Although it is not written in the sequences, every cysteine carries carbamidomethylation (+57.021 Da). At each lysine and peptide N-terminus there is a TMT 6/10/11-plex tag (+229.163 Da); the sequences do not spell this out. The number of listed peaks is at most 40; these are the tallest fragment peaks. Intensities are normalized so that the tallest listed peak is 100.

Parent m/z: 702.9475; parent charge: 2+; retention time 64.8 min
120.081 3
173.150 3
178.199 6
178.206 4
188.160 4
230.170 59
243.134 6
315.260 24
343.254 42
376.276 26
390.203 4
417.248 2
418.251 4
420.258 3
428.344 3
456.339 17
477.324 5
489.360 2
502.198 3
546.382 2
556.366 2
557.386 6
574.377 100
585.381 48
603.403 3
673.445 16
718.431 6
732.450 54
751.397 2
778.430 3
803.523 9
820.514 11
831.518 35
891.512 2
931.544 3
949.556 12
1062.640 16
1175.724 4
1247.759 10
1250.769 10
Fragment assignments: 376.276 -> y1 | 477.324 -> y2 | 574.377 -> y3 | 673.445 -> y4 | 820.514 -> y5 | 949.556 -> y6 | 1062.640 -> y7 | 343.254 -> b1 | 456.339 -> b2 | 585.381 -> b3 | 732.450 -> b4 | 831.518 -> b5 | 556.366 -> y3-18 | 931.544 -> y6-18 | 315.260 -> a1 | 428.344 -> a2 | 557.386 -> a3 | 803.523 -> a5 | 243.134 -> internal IE | 390.203 -> internal IEF | 120.081 -> imm(F) | 230.170 -> cleaved tag
ID: IIEFVPTK (very strong, 99%)
Modifications: only the fixed ones; Calculated monoisotopic mass: 1403.8794 Da; Mass error: +0.8 ppm; Backbone bonds with an ion: 7 of 7; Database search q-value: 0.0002; Source protein: Acetyl-CoA carboxylase 1 (Acaca, Q5SWU9); Protein's organism: Mus musculus; Precursor neutral mass: 1403.880 Da; Stretches of unproven order: none

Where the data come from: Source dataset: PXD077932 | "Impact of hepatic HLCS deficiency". Biological source: Mus musculus. Sample conditions: run type: fraction series; material: liver; genotype: Hlcs floxed; time: 24 h fasted; tmt mix: eGFP-injected control and iCre-injected Hlcs liver knockout; fraction: 12. Enzyme: trypsin. Data were collected with HCD fragmentation on Orbitrap Fusion Lumos.